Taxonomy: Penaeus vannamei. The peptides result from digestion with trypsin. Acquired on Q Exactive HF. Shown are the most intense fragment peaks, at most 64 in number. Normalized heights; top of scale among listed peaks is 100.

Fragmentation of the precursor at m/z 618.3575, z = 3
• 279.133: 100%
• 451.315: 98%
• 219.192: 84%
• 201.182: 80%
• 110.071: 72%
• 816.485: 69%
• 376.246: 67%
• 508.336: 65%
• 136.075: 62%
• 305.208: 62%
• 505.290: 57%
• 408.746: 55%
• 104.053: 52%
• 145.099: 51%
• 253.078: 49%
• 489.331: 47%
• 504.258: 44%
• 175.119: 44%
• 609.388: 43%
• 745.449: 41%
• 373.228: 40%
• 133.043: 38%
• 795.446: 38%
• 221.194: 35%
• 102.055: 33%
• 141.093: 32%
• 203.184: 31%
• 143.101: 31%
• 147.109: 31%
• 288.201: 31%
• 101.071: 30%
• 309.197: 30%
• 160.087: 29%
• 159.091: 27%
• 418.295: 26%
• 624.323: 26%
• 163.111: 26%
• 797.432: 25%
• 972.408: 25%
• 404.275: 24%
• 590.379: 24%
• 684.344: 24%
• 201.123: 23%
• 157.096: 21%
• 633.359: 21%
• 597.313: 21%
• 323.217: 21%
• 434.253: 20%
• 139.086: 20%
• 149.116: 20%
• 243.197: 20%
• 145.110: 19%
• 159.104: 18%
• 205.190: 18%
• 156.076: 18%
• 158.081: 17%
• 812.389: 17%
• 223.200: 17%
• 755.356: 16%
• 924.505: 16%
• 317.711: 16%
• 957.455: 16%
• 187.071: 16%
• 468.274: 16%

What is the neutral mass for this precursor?
1852.051 Da, the result of (m/z minus 1.00728) times 3.

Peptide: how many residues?
Residues: 12.

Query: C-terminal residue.
Lysine [K].

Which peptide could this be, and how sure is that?
#1 [iTRAQ8plex]-ALQQALEGETGK[iTRAQ8plex] - 99%

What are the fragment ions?
y1: 451.315
b5: 816.485
b1: 376.246
y2: 508.336
b2: 489.331
y3: 609.388
b4: 745.449
y5: 795.446
immonium E: 102.055
immonium Q: 101.071

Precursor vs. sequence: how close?
Against the calculated m/z of 618.3578, the error is -0.5 ppm.

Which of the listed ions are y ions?
y1, y2, y3 and y5.

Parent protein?
Sarcolemmal membrane-associated protein (C7M84_002808, A0A3R7P8I5), residues 817 to 828.